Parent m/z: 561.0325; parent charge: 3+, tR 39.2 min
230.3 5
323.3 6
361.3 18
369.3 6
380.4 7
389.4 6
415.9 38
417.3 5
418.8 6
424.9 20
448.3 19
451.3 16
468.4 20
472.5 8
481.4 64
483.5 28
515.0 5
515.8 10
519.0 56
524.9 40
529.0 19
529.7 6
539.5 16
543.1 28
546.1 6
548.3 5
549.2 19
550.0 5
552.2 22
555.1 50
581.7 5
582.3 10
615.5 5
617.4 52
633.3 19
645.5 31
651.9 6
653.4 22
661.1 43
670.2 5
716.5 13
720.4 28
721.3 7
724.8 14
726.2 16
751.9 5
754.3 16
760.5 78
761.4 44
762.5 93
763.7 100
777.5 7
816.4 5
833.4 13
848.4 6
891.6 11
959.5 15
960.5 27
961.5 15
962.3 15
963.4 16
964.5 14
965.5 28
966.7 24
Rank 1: [TMTpro]-K[TMTpro]VEAPPK[TMTpro]
Conf.: probable
Mods: a TMTpro tag on the N-terminus, a TMTpro tag on K1 and a TMTpro tag on K7 | Formula: C59[13C]21H136N12[15N]6O19 | Theoretical neutral mass: 1680.0756 Da | Mass error: +0.1 ppm | Share of listed intensity explained: 18% | Bond coverage: 6 of 6 | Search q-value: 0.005 | Protein match: E3 SUMO-protein ligase CBX4 (CBX4, O00257) | Species: Homo sapiens | Measured neutral mass: 1680.076 Da | Order not shown by the fragments: none
Fragment matches: b4 2+ at 519.0; precursor-H2O 3+ at 555.1; y3 at 645.5; b3 2+ at 483.5; b3 at 965.5; y1 at 451.3; y4 at 716.5; b2 2+ at 418.8; y3 2+ at 323.3; b1 2+ at 369.3; y2 at 548.3

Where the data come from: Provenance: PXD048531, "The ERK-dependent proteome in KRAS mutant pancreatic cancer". Sample source (organism): Homo sapiens. Conditions of this sample: material: cultured cells; health: pancreatic ductal adenocarcinoma (KRAS mutant); extract: total peptides (global proteome); multiplexed conditions: SCH772984 1 uM vs vehicle (DMSO), 1 h and 24 h; fraction: 16. The digesting enzyme was trypsin. Data were collected with CID fragmentation on Orbitrap Fusion Lumos. Fragments were measured at unit resolution, so match them within 0.5 m/z.